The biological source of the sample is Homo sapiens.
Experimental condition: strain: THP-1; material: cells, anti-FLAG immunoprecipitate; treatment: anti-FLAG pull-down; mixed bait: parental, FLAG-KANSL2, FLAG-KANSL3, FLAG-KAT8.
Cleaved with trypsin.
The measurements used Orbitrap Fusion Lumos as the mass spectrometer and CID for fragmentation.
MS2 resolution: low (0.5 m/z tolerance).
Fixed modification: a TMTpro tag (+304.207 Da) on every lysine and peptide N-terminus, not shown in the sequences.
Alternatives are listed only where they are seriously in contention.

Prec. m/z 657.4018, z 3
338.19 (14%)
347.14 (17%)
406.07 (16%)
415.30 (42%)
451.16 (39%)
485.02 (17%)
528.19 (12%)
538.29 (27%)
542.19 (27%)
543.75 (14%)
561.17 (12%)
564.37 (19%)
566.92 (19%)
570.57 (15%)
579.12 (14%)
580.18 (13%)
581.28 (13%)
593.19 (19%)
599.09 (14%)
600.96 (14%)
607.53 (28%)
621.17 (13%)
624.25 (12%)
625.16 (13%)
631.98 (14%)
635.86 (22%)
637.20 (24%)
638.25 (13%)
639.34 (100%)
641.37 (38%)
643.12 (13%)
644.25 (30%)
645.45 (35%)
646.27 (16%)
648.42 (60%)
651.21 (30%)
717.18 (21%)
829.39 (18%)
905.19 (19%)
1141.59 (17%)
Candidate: ILIPGTLEPGHSK
Est. probability: 0.90
Elemental formula: C78[13C]14H154N18[15N]4O24 | Calculated monoisotopic mass: 1969.1857 Da | Precursor error: -1.1 ppm | Matched intensity: 38% | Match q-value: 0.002 | Measured neutral mass: 1969.184 Da | Residues the ladder does not order: I1-I3, P4-E8, P9-G10
Peak assignments: {"639.34": "b10-H2O²⁺", "648.42": "b10²⁺", "415.30": "y5²⁺", "451.16": "y1", "644.25": "b3", "538.29": "y2", "829.39": "y5", "1141.59": "b8", "338.19": "y3²⁺"}